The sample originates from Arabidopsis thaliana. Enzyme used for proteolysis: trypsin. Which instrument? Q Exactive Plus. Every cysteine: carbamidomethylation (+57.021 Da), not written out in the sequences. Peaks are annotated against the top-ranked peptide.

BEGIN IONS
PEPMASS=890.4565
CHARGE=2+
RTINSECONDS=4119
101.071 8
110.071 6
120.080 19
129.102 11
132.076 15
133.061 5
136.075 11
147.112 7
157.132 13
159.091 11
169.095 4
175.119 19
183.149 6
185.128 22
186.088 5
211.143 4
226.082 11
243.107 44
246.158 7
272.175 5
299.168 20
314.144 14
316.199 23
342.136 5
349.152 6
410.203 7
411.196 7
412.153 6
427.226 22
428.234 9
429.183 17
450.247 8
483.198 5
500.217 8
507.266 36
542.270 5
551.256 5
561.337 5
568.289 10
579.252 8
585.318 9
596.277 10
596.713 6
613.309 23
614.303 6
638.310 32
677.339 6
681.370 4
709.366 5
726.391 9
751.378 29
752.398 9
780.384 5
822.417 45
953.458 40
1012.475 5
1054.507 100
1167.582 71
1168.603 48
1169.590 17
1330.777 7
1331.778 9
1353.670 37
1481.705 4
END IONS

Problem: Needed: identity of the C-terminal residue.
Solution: Residue: arginine (R).

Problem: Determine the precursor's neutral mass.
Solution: 1778.898 Da, from (m/z − 1.00728) × 2.

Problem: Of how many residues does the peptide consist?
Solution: 16 residues.

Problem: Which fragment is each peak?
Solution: Imm-Q (101.071), Imm-F (120.080), a(2) (157.132), Imm-W (159.091), y(1) (175.119), b(2) (185.128), int. AN (186.088), int. NQ (243.107), y(2) (246.158), b(3) (299.168), int. ANQ (314.144), b(4)-17 (410.203), b(4) (427.226), int. NQW (429.183), y(4) (450.247), y(5) (507.266), int. NQWL (542.270), b(5)-17 (596.277), b(5) (613.309), y(6) (638.310), y(12)^2 (677.339), b(6)-17 (709.366), b(6) (726.391), y(7) (751.378), y(8) (822.417), y(9) (953.458), b(9)-17 (1012.475), y(10) (1054.507), y(11) (1167.582), y(12) (1353.670), y(13) (1481.705)

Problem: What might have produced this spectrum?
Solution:
1. LANQWLTMALMGGFAR, 0.99

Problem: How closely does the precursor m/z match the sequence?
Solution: The calculated m/z equals 890.4553; accordingly, the error equals +1.4 ppm.

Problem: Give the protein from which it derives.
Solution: ATP synthase epsilon chain, chloroplastic (atpE, P09468), residues 53 to 68.

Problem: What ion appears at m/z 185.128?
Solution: m/z 185.128 is identified as b(2), representing the first 2 residues (LA), charge 1+.